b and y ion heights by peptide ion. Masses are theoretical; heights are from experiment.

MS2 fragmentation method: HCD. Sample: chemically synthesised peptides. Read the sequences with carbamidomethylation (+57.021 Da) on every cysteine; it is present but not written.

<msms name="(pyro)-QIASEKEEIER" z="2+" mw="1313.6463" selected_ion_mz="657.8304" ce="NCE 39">
<MZ>175.119 225.123 296.160 304.162 338.169 383.193 402.217 417.246 466.738 510.254 512.235 545.772 546.288 640.330 675.331 769.373 803.426 898.415 932.468 1019.500 1090.537</MZ>
<rel>55 14 24 18 2 12 18 33 3 14 2 9 53 2 100 7 72 4 27 36 15</rel>
<annotation>"y1" "b2" "b3" "y2" "y5^2" "b4" "y6^2" "y3" "y7^2" "y8^2" "b5" "y9^2" "y4" "b6" "y5" "b7" "y6" "b8" "y7" "y8" "y9"</annotation>
</msms>

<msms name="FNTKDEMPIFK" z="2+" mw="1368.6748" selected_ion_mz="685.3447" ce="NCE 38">
<MZ>147.113 262.119 294.181 363.166 407.265 504.318 554.789 606.288 635.359 735.331 764.401 866.371 879.428 1007.523 1076.508 1108.571</MZ>
<rel>57 42 100 8 7 70 4 9 13 12 8 20 26 10 3 6</rel>
<annotation>"y1" "b2" "y2" "b3" "y3" "y4" "y9^2" "b5" "y5" "b6" "y6" "b7" "y7" "y8" "b9" "y9"</annotation>
</msms>

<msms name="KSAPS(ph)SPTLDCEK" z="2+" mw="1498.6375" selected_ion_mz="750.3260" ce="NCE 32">
<MZ>147.113 216.134 276.155 287.171 436.186 551.213 607.244 642.763 664.297 862.398 949.439</MZ>
<rel>43 18 19 93 76 57 39 21 29 100 73</rel>
<annotation>"y1" "b2" "y2" "b3" "y3" "y4" "y10^2" "y11^2" "y5" "y7" "b9"</annotation>
</msms>

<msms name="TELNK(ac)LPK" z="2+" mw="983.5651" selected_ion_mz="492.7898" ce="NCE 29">
<MZ>147.113 231.098 244.166 321.203 344.182 357.250 377.745 442.266 458.225 527.355 628.330 641.398 741.414 754.482 883.525</MZ>
<rel>4 71 38 1 4 11 6 1 2 10 4 37 2 100 10</rel>
<annotation>"y1" "b2" "y2" "y5^2" "b3" "y3" "y6^2" "y7^2" "b4" "y4" "b5" "y5" "b6" "y6" "y7"</annotation>
</msms>

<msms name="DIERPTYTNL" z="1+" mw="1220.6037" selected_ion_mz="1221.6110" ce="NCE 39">
<MZ>229.118 246.145 347.193 358.161 510.256 514.262 611.315 708.356 712.362 864.457 875.426 976.473 993.500 1090.516 1106.584</MZ>
<rel>100 15 8 29 4 94 4 23 6 27 4 23 42 8 48</rel>
<annotation>"b2" "y2" "y3" "b3" "y4" "b4" "b5" "y6" "b6" "y7" "b7" "b8" "y8" "b9" "y9"</annotation>
</msms>

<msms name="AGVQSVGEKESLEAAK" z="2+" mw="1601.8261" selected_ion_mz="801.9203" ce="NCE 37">
<MZ>129.066 147.113 218.150 228.134 289.187 356.193 418.230 443.225 531.314 542.293 580.812 618.346 624.328 688.357 728.357 737.891 747.388 875.483 985.495 1004.526 1061.547 1072.527 1160.616 1185.611 1247.648 1375.706</MZ>
<rel>8 67 72 96 70 20 33 19 14 5 8 51 13 17 6 4 37 29 6 12 100 9 33 4 59 7</rel>
<annotation>"b2" "y1" "y2" "b3" "y3" "b4" "y4" "b5" "y5" "b6" "y11^2" "y6" "y12^2" "y13^2" "b8" "y14^2" "y7" "y8" "b10" "y9" "y10" "b11" "y11" "b12" "y12" "y13"</annotation>
</msms>

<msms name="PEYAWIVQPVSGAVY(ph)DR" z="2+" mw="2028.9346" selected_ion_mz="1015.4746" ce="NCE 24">
<MZ>175.119 227.103 290.146 390.166 461.203 533.176 632.244 647.282 703.281 760.366 847.335 859.435 902.427 946.403 987.493 1043.456 1171.514 1183.615 1270.583 1383.667 1569.746</MZ>
<rel>7 6 1 15 20 8 1 31 2 40 12 32 2 2 37 100 7 4 42 21 8</rel>
<annotation>"y1" "b2" "y2" "b3" "b4" "y3" "y4" "b5" "y5" "b6" "y7" "b7" "y15^2" "y8" "b8" "y9" "y10" "b10" "y11" "y12" "y13"</annotation>
</msms>

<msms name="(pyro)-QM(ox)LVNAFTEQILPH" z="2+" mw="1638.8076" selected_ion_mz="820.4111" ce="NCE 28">
<MZ>156.077 253.130 259.075 366.214 372.159 471.227 479.298 585.270 607.356 656.307 736.399 803.376 837.446 904.423 984.515 1055.552 1169.595 1268.663 1274.609</MZ>
<rel>31 78 43 44 100 37 6 11 8 82 10 9 24 3 27 18 38 4 5</rel>
<annotation>"y1" "y2" "b2" "y3" "b3" "b4" "y4" "b5" "y5" "b6" "y6" "b7" "y7" "b8" "y8" "y9" "y10" "y11" "b11"</annotation>
</msms>

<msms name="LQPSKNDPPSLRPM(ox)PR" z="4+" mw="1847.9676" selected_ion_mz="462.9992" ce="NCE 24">
<MZ>242.150 356.199 475.254 485.269 504.265 533.795 536.616 648.330 712.377 755.893</MZ>
<rel>16 2 2 4 3 55 100 3 2 2</rel>
<annotation>"b2" "y9^3" "y12^3" "y8^2" "y13^3" "y9^2" "y14^3" "y11^2" "y12^2" "y13^2"</annotation>
</msms>

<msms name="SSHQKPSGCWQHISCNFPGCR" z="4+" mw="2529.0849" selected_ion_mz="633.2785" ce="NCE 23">
<MZ>245.116 474.211 489.224 511.905 540.916 632.274 636.292 681.297 710.812 947.907 997.398</MZ>
<rel>23 15 100 8 8 38 8 23 15 38 15</rel>
<annotation>"y4^2" "b12^3" "y4" "b13^3" "b14^3" "b16^3" "y5" "b17^3" "b12^2" "b16^2" "y8"</annotation>
</msms>